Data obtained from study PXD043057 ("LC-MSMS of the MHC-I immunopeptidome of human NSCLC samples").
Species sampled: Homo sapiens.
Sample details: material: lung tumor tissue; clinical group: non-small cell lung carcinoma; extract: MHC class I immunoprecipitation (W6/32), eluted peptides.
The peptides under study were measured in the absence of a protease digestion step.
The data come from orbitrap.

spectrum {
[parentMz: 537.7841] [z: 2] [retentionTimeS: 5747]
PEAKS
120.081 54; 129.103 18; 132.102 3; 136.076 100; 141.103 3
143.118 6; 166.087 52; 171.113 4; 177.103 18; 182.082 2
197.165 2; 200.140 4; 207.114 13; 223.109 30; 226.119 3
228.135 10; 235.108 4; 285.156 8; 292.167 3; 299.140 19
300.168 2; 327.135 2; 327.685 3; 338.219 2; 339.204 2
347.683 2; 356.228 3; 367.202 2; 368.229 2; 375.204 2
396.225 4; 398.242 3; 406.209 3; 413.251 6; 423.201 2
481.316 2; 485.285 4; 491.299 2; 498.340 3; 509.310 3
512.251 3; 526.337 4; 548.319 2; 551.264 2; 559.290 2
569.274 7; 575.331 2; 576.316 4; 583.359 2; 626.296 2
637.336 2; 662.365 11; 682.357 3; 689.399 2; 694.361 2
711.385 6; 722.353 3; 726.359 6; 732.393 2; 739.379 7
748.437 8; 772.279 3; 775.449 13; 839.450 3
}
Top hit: YYKNIGLGF
Reliability: secure, 99%
Alternative assignments: none close
Mods: none
Calculated monoisotopic mass: 1073.5546 Da
Precursor error: -0.9 ppm
Intensity explained: 67%
Bond coverage: 6 of 8
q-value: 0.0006
Protein match: Small ribosomal subunit protein uS17 (RPS11, P62280)
Residues: 36-44
Observed mass: 1073.554 Da
Interpreted peaks: 136.076 (imm Y) | 120.081 (imm F) | 166.087 (y1) | 223.109 (y2) | 299.140 (a2) | 228.135 (int(NI)) | 748.437 (y7) | 285.156 (int(NIG)) | 739.379 (b6) | 569.274 (b4) | 711.385 (a6) | 413.251 (int(KNIG)) | 143.118 (int(IG-CO)) | 171.113 (int(IG)) | 200.140 (int(NI-CO)) | 292.167 (int(YK)) | 406.209 (int(YKN)) | 356.228 (int(KNI)) | 398.242 (int(NIGL)) | 682.357 (b5) | 722.353 (b6-NH3) | 375.204 (y4-H2O) | 327.135 (b2) | 551.264 (b4-H2O)